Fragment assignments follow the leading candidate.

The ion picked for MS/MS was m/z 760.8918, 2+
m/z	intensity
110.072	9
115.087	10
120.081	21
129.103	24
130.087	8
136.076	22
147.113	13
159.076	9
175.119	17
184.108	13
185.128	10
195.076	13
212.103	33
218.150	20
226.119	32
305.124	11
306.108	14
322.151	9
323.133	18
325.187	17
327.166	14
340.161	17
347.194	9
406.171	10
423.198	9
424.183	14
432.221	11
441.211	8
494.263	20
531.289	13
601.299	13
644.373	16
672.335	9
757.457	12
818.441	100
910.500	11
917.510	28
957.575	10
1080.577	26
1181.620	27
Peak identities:
- 147.11: y1
- 218.15: y2
- 347.19: y3
- 494.26: y4
- 818.44: y7
- 917.51: y8
- 1080.58: y9
- 1181.62: y10
- 212.10: b2
- 340.16: b3
- 441.21: b4
- 129.10: y1-H2O
- 130.09: y1-NH3
- 195.08: b2-NH3
- 322.15: b3-H2O
- 323.13: b3-NH3
- 423.20: b4-H2O
- 424.18: b4-NH3
- 184.11: a2
- 226.12: int(PQ)
- 325.19: int(PNI)
- 327.17: int(PQT)
- 601.30: int(PNIFE)
- 672.34: int(PNIFEA)
- 120.08: immonium F
- 136.08: immonium Y
Potential peptides:
  NPQTYVPNIFEAK 99%
Mods: none
Error: +1.3 ppm
Matched intensity: 77%
Backbone bonds with an ion: 9 of 12
Observed mass: 1519.769 Da

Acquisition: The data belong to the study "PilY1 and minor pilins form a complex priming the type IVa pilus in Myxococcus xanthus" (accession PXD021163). The sample originates from Myxococcus xanthus DK 1622. The study asks how PilY1 and four minor pilins contribute to type IVa pilus extension in Myxococcus xanthus. Label-free proteomics was used on whole-cell extracts of cells grown on CTT agar and on pull-downs of tagged PilY1.3 or PilW3 against tagged GFP controls, to find interaction partners within the pilus machine. Sample conditions: strain: DK1622 derivative. Proteins were subjected to digestion with trypsin. Acquired on Q Exactive.